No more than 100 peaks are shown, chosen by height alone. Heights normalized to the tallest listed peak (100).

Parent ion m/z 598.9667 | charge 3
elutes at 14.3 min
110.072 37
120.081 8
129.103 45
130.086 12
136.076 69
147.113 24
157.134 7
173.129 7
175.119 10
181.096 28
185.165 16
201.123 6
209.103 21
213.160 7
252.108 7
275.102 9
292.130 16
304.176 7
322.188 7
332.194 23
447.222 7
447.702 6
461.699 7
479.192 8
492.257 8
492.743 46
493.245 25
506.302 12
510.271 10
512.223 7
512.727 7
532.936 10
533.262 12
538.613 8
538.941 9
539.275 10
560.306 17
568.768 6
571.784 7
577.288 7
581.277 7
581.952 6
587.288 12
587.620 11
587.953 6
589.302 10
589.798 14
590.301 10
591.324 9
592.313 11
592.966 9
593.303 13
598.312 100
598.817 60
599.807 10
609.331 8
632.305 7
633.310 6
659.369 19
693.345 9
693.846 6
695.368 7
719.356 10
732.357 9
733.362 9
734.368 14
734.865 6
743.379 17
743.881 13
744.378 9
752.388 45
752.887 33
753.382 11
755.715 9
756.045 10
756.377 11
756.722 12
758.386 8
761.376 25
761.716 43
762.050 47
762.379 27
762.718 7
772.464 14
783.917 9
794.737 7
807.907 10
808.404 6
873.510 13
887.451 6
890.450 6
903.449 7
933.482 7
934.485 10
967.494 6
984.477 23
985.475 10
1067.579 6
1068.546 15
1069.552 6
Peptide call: YQGGHNAGHTLVIDGQK, confident
Formula: C77H119N25O25
Mass error: -1.5 ppm
Bonds covered: 10 of 16
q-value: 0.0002
Protein: Adenylosuccinate synthetase (purA, Q9KNX8)
Species: Vibrio cholerae
Measured neutral mass: 1793.878 Da
Residues the ladder does not order: Y1-Q2, H5-A7, G8-H9, G15-Q16
Fragment ions: 136.076 imm Y; 752.388 y15++; 129.103 y1-H2O; 110.072 imm H; 752.887 y15++ 13C; 147.113 y1; 332.194 y3; 659.369 y6; 743.379 y15-H2O++; 560.306 y5; 292.130 b2; 772.464 y7; 873.510 y8; 593.303 p-NH3+++; 743.881 y15-H2O++ 13C; 130.086 y1-NH3; 753.382 y15++ 13C2; 807.907 y16-NH3++; 732.357 b14++; 744.378 y15-H2O++ 13C2; 275.102 b2-NH3; 592.966 p-H2O+++; 695.368 y13++; 447.222 y4; 461.699 b9++; 512.223 b10++; 512.727 b10++ 13C; 252.108 int(GGH); 808.404 y16-NH3++ 13C; 1067.579 y10; 568.768 b11++

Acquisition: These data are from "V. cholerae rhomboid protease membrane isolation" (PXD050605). Origin (species): Vibrio cholerae O1 biovar El Tor str. N16961. Sample details: strain: N16961; material: membrane fraction; fraction: gel band 10. Proteolysis was carried out with trypsin. For these measurements the instrument was Orbitrap Fusion Lumos.